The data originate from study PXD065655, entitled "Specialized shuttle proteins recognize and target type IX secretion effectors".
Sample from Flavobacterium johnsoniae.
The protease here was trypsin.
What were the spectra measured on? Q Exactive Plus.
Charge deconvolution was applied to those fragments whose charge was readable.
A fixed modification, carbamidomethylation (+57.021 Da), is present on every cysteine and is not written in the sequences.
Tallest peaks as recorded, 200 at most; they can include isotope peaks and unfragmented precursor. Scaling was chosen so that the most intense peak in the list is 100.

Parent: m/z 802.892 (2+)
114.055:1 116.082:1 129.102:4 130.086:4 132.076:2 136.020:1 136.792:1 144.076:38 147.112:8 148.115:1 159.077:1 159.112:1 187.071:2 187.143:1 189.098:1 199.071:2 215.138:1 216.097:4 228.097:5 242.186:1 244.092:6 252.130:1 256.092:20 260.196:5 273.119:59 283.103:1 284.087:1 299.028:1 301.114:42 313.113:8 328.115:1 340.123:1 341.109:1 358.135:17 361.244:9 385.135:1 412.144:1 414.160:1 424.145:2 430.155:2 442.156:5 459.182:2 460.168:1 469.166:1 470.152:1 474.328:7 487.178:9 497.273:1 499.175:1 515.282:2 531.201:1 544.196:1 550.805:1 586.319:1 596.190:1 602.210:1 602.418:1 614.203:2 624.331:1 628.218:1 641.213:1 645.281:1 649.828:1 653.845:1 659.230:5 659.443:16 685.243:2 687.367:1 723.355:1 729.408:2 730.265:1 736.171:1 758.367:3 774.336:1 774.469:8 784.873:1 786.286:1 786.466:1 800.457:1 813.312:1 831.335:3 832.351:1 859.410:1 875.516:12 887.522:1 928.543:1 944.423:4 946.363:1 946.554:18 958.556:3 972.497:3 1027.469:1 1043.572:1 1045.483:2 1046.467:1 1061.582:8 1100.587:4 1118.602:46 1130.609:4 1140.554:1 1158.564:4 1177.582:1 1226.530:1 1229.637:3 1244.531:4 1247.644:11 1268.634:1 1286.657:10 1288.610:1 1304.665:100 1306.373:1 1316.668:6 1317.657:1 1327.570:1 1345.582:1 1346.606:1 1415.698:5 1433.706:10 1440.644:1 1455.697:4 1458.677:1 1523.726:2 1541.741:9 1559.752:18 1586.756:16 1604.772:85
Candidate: no reliable match